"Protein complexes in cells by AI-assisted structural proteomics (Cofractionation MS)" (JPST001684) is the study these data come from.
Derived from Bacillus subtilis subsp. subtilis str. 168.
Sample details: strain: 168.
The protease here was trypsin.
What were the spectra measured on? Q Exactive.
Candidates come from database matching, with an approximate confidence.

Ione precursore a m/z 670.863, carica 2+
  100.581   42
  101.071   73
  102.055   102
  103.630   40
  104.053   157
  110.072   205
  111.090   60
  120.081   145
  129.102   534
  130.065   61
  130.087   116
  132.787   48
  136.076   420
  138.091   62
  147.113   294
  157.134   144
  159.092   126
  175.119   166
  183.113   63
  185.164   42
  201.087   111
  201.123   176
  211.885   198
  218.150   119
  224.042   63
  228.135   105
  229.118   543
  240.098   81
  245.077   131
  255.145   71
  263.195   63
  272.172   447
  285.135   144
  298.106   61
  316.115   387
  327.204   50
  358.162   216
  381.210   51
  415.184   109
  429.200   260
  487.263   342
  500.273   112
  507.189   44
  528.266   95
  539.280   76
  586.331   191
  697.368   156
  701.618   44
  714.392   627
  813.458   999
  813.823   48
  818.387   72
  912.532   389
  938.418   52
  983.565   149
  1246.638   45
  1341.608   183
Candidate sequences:
#1 LDEAVVQVSQPR [toss-up]
#2 IDEAVVQVSQPR [toss-up]
Measured neutral mass: 1339.711 Da
Identified fragments (best match): 101.071 imm. Q, 102.055 imm. E, 175.119 y1, 201.087 int EA, 201.123 a2, 228.135 int VQ, 229.118 b2, 245.077 int DE, 255.145 y2-NH3, 272.172 y2, 298.106 int DEA-H2O, 316.115 int DEA, 327.204 int VVQ, 358.162 b3, 415.184 int DEAV, 429.200 b4, 487.263 y4, 500.273 a5, 528.266 b5, 586.331 y5, 697.368 y6-NH3, 714.392 y6, 813.458 y7, 912.532 y8, 983.565 y9